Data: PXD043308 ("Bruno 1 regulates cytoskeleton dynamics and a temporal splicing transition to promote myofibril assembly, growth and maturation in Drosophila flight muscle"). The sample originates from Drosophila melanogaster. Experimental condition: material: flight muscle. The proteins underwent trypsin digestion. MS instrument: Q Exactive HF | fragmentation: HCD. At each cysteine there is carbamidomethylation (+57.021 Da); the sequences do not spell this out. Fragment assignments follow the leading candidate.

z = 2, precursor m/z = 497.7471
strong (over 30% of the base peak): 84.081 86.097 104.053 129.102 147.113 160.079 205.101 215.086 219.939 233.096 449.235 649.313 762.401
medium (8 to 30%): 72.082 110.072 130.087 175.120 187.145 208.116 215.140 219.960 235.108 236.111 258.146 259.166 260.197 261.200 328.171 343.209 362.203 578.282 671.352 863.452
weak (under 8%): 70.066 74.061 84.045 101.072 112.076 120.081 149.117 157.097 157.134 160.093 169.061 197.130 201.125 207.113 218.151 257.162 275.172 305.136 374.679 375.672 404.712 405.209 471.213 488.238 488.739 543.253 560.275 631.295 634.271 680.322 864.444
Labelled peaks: {"Imm-T": 74.061, "Imm-E-H2O": 84.045, "Imm-K-NH3": 84.081, "Imm-L/I": 86.097, "Imm-Q": 101.072, "Imm-M": 104.053, "y1-H2O": 129.102, "y1-NH3": 130.087, "y1": 147.113, "TI-CO internal": 187.145, "TI-H2O internal": 197.130, "a2": 205.101, "b2-H2O": 215.086, "TI internal": 215.140, "b2": 233.096, "y2-H2O": 257.162, "y2-NH3": 258.146, "y2": 275.172, "b3-H2O": 328.171, "y3": 362.203, "y4": 449.235, "p-H2O^2": 488.739, "y5": 578.282, "y6": 649.313, "y7": 762.401, "y8": 863.452}
Call: MTIAESSQK
Assignment confidence: 0.99
Alternative assignments: none
Molecular formula: C40H71N11O16S
Calculated mass: 993.4801 Da
Precursor mass error: -0.5 ppm
Matched intensity: 65%
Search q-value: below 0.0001
Source protein: Insulin-degrading enzyme (Ide, P22817)
Order taken from the database: none